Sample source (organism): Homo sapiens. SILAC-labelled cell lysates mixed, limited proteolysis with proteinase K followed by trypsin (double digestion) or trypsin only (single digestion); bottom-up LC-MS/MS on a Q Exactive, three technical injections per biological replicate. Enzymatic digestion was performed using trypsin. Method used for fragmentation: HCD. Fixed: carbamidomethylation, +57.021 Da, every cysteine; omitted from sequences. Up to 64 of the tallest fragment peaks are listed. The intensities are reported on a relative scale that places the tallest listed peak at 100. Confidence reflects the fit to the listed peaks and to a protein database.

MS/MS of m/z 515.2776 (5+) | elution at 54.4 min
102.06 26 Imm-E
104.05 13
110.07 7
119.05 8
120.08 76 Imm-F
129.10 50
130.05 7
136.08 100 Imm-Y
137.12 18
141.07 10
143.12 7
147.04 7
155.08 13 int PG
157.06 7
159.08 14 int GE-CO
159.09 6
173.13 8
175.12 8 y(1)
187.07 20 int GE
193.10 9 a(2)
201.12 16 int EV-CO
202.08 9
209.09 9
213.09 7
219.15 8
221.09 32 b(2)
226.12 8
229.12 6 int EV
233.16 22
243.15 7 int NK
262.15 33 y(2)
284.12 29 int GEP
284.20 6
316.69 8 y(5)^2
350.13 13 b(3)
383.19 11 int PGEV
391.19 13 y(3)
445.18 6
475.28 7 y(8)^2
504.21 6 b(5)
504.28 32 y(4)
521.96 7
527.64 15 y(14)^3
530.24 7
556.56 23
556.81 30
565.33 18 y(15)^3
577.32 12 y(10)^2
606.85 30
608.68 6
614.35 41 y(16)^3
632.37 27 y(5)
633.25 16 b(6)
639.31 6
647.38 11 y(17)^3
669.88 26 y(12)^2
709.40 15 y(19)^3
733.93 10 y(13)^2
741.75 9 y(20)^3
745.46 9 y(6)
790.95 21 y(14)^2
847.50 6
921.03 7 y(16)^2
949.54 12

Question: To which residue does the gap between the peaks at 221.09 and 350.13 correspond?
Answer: Peak-to-peak difference 129.04; matches glutamate (E), residue mass 129.04.

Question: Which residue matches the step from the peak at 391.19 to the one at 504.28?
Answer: Between the peaks lies a gap of 113.09, matching leucine or isoleucine (L/I), for which the residue mass is 113.08.

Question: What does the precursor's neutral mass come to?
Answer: 2571.352 Da [(m/z − 1.00728) × 5].

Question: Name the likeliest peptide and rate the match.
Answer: YGEPGEVFINKGKGFGFIKLESR, secure

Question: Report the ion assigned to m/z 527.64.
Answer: m/z 527.64 represents y(14)^3, namely the last 14 residues (NKGKGFGFIKLESR), charge 3+.

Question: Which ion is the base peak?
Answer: mz=136.08; ion=Imm-Y; description=the immonium ion of tyrosine

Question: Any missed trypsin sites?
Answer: 3 altogether: after K11, K13 and K19.